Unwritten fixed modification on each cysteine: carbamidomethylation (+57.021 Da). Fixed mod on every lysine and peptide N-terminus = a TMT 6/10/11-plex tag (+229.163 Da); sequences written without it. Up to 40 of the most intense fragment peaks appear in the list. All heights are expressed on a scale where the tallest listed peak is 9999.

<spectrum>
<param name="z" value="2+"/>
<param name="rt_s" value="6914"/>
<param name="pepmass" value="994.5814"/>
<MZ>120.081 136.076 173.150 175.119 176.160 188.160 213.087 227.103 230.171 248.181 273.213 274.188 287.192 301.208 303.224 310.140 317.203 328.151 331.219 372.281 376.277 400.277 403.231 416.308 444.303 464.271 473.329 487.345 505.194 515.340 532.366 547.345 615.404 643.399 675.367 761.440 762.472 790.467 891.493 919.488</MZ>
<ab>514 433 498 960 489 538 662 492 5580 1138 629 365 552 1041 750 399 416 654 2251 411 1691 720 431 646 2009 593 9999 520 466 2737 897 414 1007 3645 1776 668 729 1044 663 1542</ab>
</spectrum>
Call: TLAQFPETLLGDPK [99%]
Modified residues: only the fixed ones | Precursor error: +4.4 ppm | Organism: Mus musculus | Precursor neutral mass: 1987.148 Da
Peak identities:
473.329: y2+
230.171: cleaved tag
643.399: b4+
515.340: b3+
331.219: b1+
444.303: b2+
376.277: y1+
790.467: b5+
615.404: a4+
303.224: a1+
762.472: a5+
213.087: int DP
328.151: int PET
416.308: a2+
487.345: a3+
120.081: immonium F
227.103: int PE
310.140: int PET-H2O

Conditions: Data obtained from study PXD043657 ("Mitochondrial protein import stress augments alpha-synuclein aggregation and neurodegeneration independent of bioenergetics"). Biological source: Mus musculus. Conditions of this sample: material: spinal cord, Triton X-100 insoluble fraction; extract: 0.5% Triton X-100 insoluble fraction. Protein digestion was performed with trypsin. The mass spectrometer used for acquisition was Orbitrap Fusion Lumos.